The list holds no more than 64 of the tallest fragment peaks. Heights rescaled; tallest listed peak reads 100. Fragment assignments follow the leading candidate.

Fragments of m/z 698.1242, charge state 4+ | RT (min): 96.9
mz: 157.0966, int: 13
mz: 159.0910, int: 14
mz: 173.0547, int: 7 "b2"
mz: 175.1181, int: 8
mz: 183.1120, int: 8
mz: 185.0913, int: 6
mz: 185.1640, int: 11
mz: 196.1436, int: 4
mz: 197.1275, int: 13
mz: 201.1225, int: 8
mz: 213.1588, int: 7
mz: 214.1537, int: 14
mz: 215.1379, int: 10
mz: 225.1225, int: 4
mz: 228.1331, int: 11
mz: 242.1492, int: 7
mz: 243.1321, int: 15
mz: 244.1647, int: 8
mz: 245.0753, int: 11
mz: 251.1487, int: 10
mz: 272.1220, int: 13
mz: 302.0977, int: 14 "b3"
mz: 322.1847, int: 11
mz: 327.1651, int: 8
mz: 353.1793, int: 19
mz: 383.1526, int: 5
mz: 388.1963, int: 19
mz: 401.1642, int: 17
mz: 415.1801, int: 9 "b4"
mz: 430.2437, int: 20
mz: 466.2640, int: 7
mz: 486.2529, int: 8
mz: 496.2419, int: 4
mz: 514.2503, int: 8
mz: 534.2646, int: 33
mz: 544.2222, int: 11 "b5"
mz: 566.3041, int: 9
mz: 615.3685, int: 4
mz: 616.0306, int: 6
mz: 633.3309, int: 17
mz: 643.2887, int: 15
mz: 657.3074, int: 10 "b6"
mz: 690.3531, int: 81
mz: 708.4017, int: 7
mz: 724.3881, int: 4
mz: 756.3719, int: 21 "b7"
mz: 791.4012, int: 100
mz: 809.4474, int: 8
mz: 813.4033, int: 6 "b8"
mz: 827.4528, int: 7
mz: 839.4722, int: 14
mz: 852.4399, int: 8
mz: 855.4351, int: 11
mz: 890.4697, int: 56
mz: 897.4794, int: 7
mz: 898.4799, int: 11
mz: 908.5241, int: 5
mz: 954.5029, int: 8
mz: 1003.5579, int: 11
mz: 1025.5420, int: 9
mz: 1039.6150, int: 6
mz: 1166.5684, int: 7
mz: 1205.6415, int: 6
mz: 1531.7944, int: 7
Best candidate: GDEIEIVGLRPTQTTIVTGVEMFRK - 0.55 / other - 0.45
Observed mass: 2788.468 Da

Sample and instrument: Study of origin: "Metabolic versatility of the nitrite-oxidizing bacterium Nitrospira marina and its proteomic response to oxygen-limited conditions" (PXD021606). The biological material was derived from Nitrospira marina Nb-295. Conditions of this sample: strain: Nb-295; material: cells. The digest was prepared with trypsin. Mass spectrometer: Q Exactive.